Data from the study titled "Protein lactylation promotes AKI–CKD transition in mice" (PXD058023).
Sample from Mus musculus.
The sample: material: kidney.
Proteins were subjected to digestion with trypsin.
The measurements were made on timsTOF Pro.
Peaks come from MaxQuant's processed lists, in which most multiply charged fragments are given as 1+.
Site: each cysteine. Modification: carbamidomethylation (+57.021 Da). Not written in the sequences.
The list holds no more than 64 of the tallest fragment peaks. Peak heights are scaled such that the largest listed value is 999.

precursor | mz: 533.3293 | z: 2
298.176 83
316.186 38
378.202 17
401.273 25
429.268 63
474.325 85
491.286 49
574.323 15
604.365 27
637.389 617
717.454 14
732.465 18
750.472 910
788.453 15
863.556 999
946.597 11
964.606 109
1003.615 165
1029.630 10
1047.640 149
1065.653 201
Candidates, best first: {"TTILYK[hydroxyisobutyryl]LK": "90%"}
Theoretical neutral mass: 1064.6481 Da
Precursor error: -3.8 ppm
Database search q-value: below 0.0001
Neutral mass: 1064.644 Da
Assignments: 863.556 = y6, 750.472 = y5, 637.389 = y4, 1065.653 = p, 964.606 = y7, 474.325 = y3, 298.176 = b3-H2O, 429.268 = b4, 491.286 = internal LYK[hydroxyisobutyryl], 316.186 = b3, 604.365 = internal ILYK[hydroxyisobutyryl], 401.273 = a4, 378.202 = internal YK[hydroxyisobutyryl], 574.323 = b5-H2O, 788.453 = b6-H2O, 946.597 = y7-H2O